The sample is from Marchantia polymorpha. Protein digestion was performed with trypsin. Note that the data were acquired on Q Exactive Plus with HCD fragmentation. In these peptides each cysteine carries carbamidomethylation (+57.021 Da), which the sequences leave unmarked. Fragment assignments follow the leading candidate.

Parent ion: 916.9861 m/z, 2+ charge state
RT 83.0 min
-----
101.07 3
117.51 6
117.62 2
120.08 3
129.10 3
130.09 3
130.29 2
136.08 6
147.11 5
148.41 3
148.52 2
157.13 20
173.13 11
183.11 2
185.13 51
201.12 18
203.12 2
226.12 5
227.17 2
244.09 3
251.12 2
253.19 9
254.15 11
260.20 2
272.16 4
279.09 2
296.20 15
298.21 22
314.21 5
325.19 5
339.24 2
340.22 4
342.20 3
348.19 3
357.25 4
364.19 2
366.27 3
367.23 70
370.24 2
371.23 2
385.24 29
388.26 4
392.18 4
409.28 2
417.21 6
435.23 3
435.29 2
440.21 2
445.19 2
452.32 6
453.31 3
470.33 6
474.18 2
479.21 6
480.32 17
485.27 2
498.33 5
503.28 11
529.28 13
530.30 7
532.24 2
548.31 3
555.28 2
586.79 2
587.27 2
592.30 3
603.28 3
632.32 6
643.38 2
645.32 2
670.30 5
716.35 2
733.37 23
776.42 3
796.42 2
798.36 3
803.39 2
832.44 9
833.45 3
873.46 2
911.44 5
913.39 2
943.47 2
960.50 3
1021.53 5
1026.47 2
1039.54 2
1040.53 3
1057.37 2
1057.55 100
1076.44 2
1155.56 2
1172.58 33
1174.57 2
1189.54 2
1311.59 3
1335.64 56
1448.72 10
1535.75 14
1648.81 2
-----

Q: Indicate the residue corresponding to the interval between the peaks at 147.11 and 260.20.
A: Delta = 113.09; match: leucine or isoleucine (L/I) (residue mass 113.08).

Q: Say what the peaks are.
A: 147.11 [y1], 260.20 [y2], 388.26 [y3], 503.28 [y4], 632.32 [y5], 733.37 [y6], 832.44 [y7], 960.50 [y8], 1057.55 [y9], 529.28 [y9++], 1172.58 [y10], 586.79 [y10++], 1335.64 [y11], 1448.72 [y12], 1535.75 [y13], 185.13 [b2], 298.21 [b3], 385.24 [b4], 498.33 [b5], 776.42 [b7], 873.46 [b8], 129.10 [y1-H2O], 130.09 [y1-NH3], 370.24 [y3-H2O], 371.23 [y3-NH3], 485.27 [y4-H2O], 943.47 [y8-NH3], 1039.54 [y9-H2O], 1155.56 [y10-NH3], 367.23 [b4-H2O], 480.32 [b5-H2O], 643.38 [b6-H2O], 157.13 [a2], 357.25 [a4], 470.33 [a5], 173.13 [int(LS-CO)], 183.11 [int(LS-H2O)], 201.12 [int(LS)], 226.12 [int(PQ)], 227.17 [int(LL)], 244.09 [int(DQ)], 296.20 [int(LLS-H2O)], 314.21 [int(LLS)], 325.19 [int(PQV)], 364.19 [int(SIY)], 392.18 [int(IYD)], 440.21 [int(DPQV)], 445.19 [int(VTED)], 474.18 [int(TEDQ)], 479.21 [int(SIYD)], 555.28 [int(PQVTE)], 670.30 [int(PQVTED)], 101.07 [imm Q], 136.08 [imm Y]

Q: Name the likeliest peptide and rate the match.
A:
* ALLSIYDPQVTEDQIK (almost certain)

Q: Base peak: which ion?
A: mz=1057.55; ion=y9; description=the last 9 residues (PQVTEDQIK), charge 1+

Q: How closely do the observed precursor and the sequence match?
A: The calculated m/z comes out at 916.9856, for an error of +0.5 ppm.

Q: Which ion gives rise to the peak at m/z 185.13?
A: The ion b2 gives the peak at m/z 185.13; it corresponds to the first 2 residues (AL), charge 1+.

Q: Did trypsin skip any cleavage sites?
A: No, none.